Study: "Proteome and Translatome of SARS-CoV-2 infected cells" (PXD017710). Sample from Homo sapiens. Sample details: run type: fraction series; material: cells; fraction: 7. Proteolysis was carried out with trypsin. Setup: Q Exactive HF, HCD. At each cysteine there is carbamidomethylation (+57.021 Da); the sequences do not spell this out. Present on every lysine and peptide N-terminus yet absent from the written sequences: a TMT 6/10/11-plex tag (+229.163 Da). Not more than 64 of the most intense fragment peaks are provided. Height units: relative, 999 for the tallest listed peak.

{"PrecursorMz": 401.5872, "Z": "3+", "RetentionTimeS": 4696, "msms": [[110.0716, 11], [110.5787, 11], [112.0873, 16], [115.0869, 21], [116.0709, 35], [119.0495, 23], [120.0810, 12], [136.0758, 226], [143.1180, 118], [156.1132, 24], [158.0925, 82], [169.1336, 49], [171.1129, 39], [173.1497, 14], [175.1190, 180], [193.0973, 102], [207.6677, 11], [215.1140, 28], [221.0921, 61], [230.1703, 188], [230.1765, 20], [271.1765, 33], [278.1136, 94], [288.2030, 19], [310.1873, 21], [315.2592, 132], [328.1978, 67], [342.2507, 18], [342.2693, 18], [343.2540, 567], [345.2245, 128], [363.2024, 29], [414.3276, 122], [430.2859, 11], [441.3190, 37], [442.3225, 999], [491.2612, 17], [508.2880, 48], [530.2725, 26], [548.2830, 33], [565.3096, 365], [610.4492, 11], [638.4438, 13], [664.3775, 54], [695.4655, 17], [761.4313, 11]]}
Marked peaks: R-NH3 immonium (112.09), Y immonium (136.08), int(GI-CO) (143.12), y1-NH3 (158.09), int(GI) (171.11), y1 (175.12), int(GY-CO) (193.10), int(GY) (221.09), intact tag (230.17), y2-NH3 (271.18), int(GYG) (278.11), y2 (288.20), a1 (315.26), y3-NH3 (328.20), b1 (343.25), y3 (345.22), a2 (414.33), b2 (442.32), y4-NH3 (491.26), y4 (508.29), y5-NH3 (548.28), y5 (565.31), a4 (610.45), b4 (638.44), y6 (664.38), b5 (695.47), y7 (761.43)
Peptide call: LVPVGYGIR
How sure: confident
Mods: only the fixed ones
Monoisotopic mass: 1201.7386 Da
Precursor mass error: +1.0 ppm
Intensity explained: 90%